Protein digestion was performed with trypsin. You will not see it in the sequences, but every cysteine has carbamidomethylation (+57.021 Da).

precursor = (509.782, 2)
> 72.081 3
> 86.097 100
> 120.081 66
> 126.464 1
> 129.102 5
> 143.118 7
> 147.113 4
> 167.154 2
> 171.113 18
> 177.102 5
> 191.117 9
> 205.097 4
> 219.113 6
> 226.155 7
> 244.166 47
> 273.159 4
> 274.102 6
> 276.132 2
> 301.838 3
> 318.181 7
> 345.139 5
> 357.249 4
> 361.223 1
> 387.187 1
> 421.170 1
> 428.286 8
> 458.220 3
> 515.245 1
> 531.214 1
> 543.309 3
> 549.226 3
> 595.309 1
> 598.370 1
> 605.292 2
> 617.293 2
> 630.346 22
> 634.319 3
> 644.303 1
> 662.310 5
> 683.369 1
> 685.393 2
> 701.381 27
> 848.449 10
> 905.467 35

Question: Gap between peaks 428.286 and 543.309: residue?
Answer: A difference of 115.023 is observed; it matches aspartate (D), residue mass 115.027.

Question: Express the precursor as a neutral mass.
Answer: 1017.549 Da, found by subtracting 1.00728 from the m/z and multiplying the difference by 2.

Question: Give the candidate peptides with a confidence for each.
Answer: IGFASDALPK (near certain)

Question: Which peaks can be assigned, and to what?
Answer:
86.097 L/I immonium
120.081 F immonium
129.102 y1-H2O
143.118 a2
147.113 y1
171.113 b2
177.102 int. GF-CO
191.117 int. FA-CO
205.097 int. GF
219.113 int. FA
226.155 y2-H2O
244.166 y2
274.102 int. ASD
276.132 int. GFA
318.181 b3
345.139 int. ASDA
357.249 y3
387.187 int. SDAL
421.170 int. FASD
428.286 y4
543.309 y5
630.346 y6
634.319 a7
644.303 b7-H2O
662.310 b7
683.369 y7-H2O
701.381 y7
848.449 y8
905.467 y9

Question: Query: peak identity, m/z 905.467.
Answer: The ion y9 gives the peak at m/z 905.467; it corresponds to the last 9 residues (GFASDALPK), charge 1+.